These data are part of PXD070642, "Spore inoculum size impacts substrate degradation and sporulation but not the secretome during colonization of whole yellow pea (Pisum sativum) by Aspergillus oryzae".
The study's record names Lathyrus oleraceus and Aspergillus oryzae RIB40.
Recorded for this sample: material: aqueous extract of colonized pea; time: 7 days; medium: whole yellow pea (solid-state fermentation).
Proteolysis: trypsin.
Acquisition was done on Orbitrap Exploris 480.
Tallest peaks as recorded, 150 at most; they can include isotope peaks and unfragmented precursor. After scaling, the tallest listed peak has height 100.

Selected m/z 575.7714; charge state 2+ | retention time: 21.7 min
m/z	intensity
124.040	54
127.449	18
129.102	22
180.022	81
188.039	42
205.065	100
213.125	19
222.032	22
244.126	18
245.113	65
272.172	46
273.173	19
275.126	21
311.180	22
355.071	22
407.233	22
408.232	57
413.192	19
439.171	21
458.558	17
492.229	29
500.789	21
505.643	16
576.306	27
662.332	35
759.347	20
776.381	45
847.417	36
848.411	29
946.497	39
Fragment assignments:
492.229,y5
662.332,y7
776.381,y8
847.417,y9
946.497,y10
205.065,b2
129.102,y1-H2O
759.347,y8-NH3
Candidate: GM[+15.9949]VANGLGGC[+57.0215]AK, probability 0.90
Theoretical neutral mass: 1149.5271 Da | Error: +1.0 ppm | Bonds covered: 5 of 11 | Taxon: Aspergillus oryzae | Observed mass: 1149.528 Da | Residues whose order the peaks leave open: G1-M2, G6-L7, G8-K12